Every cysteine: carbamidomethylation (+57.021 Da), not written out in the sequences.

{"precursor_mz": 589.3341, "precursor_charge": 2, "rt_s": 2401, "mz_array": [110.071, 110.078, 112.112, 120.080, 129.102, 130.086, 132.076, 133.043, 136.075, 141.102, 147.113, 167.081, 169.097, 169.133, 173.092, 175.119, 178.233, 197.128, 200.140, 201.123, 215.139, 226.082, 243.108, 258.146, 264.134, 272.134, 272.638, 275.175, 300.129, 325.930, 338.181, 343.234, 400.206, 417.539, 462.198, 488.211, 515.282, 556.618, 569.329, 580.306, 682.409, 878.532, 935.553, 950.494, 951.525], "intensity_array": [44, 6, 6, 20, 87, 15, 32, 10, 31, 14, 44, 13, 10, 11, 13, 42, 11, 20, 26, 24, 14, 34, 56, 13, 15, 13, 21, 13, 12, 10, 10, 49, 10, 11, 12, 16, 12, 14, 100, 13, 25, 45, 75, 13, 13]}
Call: NQGPVIPEPVK
Confidence: 0.99
Mods: none; Elemental formula: C53H88N14O16; Calculated monoisotopic mass: 1176.6503 Da; Share of listed intensity explained: 53%; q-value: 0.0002; Protein match: Microtubule-associated protein 6 (Map6, Q7TSJ2); Residues: 797-807; Protein's organism: Mus musculus; Observed mass: 1176.654 Da
Labelled peaks:
  147.11 y(1)+
  343.23 y(3)+
  569.33 y(5)+
  682.41 y(6)+
  878.53 y(8)+
  935.55 y(9)+
  243.11 b(2)+
  300.13 b(3)+
  129.10 y(1)-H2O+
  130.09 y(1)-NH3+
  226.08 b(2)-NH3+
  272.13 a(3)+
  169.13 internal PV-CO
  197.13 internal PV

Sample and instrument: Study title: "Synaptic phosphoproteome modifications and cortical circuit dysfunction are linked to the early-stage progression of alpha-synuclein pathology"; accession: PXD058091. Taxonomy: Mus musculus. Sample details: strain: C57; material: sensorimotor cortex homogenate; treatment: alpha-synuclein preformed fibrils; time: 3 months post-injection; extract: phosphopeptide enrichment (PolyMAC). Proteolysis: trypsin. Mass spectrometer: Orbitrap Fusion Lumos. Fragmentation method: HCD.